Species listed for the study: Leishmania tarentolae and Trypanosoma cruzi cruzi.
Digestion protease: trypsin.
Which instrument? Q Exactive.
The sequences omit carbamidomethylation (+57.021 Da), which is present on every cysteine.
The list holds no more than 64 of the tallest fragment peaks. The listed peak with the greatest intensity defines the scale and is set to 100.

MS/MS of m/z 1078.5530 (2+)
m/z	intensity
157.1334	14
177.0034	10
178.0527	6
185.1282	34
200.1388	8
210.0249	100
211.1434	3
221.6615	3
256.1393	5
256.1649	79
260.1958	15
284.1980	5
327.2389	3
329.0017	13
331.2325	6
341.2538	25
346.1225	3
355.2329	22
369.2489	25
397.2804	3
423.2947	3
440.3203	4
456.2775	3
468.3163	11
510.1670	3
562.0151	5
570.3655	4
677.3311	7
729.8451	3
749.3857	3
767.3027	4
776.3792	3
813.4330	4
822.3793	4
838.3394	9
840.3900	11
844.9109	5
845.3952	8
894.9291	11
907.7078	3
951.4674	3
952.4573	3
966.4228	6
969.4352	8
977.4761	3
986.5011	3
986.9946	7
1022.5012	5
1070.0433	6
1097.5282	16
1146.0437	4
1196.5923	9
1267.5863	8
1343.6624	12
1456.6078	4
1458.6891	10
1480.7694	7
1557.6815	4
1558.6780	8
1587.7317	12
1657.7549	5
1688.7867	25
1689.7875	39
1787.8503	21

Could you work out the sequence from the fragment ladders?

From precursor m/z 1078.5530 and charge 2+, the neutral mass comes to 2155.091 Da.

y series read C-terminus first; origin at water plus a proton (19.018):
y2 260.1958: +241.1780 = a gap that may be K + L/I (this step gives no order)
y3 331.2325: +71.0367 = A
y 677.3311: +346.0986 = a gap that may be C(+57.02) + W (this step gives no order)
y 840.3900: +163.0589 = Y
y 969.4352: +129.0452 = E
y 1097.5282: +128.0930 = K
y 1196.5923: +99.0641 = V
y 1343.6624: +147.0701 = F
y 1458.6891: +115.0267 = D
y 1587.7317: +129.0426 = E
y 1688.7867: +101.0550 = T
y 1787.8503: +99.0636 = V
End of the y ladder to MH+: 368.25 = a gap that this step does not resolve

Take a proton (1.007) as the start and read the b series from the N-terminus:
b2 185.1282: +184.1209 = a gap that may be A + L/I (this step gives no order)
b3 256.1649: +71.0367 = A
b4 369.2489: +113.0840 = L/I
b5 468.3163: +99.0674 = V
b 813.4330: +345.1167 = a gap that this step does not resolve

So far the sequence reads {184.1209}ALVTEDFVKEY{346.0986}A{241.1780}, with masses in place of the unread parts. Any L could be I.

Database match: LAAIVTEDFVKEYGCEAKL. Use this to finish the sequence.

The gap of 184.1209 is LA, calculated 184.121.
The gap of 346.0986 is GC(cam)E, calculated 346.095.
The gap of 241.1780 is KL, calculated 241.179.
Its calculated mass is 2155.087 Da, and the precursor gives 2155.091.

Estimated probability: 99%
Matched peaks: 157.13 a2; 185.13 b2; 200.14 internal AK; 256.16 b3; 260.20 y2; 284.20 internal AIV; 331.23 y3; 341.25 a4; 346.12 internal TED; 355.23 internal AAIV; 369.25 b4; 440.32 a5; 468.32 b5; 510.17 internal EYGC; 677.33 y6; 729.85 y12²⁺; 813.43 b8; 822.38 y7-H2O; 840.39 y7; 969.44 y8; 977.48 y17-H2O²⁺; 1070.04 p-NH3²⁺; 1097.53 y9; 1196.59 y10; 1343.66 y11; 1458.69 y12; 1587.73 y13; 1688.79 y14; 1689.79 y14 iso1; 1787.85 y15